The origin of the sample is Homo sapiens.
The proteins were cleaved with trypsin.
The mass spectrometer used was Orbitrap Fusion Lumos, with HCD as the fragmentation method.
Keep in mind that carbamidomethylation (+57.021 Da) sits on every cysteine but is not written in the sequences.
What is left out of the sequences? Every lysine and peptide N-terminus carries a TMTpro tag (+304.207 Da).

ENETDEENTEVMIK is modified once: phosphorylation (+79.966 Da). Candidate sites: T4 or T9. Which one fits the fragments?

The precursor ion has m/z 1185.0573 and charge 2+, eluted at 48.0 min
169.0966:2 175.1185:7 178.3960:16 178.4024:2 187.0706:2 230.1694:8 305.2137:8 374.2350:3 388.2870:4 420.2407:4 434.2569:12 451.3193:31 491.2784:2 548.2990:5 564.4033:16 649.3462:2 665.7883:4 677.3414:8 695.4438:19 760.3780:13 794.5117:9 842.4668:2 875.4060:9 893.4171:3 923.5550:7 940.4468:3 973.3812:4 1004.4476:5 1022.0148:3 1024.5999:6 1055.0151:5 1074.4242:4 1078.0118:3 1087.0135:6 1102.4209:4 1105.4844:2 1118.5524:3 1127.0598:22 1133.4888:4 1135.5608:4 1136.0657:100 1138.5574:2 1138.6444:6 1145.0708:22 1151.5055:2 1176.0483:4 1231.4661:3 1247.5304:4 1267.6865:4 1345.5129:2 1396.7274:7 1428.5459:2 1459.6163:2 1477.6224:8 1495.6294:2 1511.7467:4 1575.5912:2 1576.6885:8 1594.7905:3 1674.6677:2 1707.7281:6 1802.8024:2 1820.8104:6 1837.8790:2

With the modification at T4, the peptide reads ENET[Phospho]DEENTEVMIK. Checked against y_6 at 1024.5999, y_7 at 1138.6444 and y_9 at 1396.7274: T4 fits, no fit for T9.

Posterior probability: 99%
Ions assigned: 305.21 [tag ion] | 434.26 [b_1] | 451.32 [y_1] | 548.30 [b_2] | 564.40 [y_2] | 649.35 [a_3] | 677.34 [b_3] | 695.44 [y_3] | 760.38 [b_4-H3PO4] | 794.51 [y_4] | 875.41 [b_5-H3PO4] | 923.56 [y_5] | 973.38 [b_5] | 1004.45 [b_6-H3PO4] | 1024.60 [y_6] | 1074.42 [a_6] | 1102.42 [b_6] | 1133.49 [b_7-H3PO4] | 1136.07 [precursor-H3PO4²⁺] | 1138.64 [y_7] | 1176.05 [precursor-H2O²⁺] | 1231.47 [b_7] | 1247.53 [b_8-H3PO4] | 1267.69 [y_8] | 1345.51 [b_8] | 1396.73 [y_9] | 1428.55 [b_9-H2O] | 1477.62 [b_10-H3PO4] | 1511.75 [y_10] | 1575.59 [b_10] | 1576.69 [b_11-H3PO4] | 1594.79 [y_11-H3PO4] | 1674.67 [b_11] | 1707.73 [b_12-H3PO4] | 1820.81 [b_13-H3PO4] | 1837.88 [y_13-H3PO4]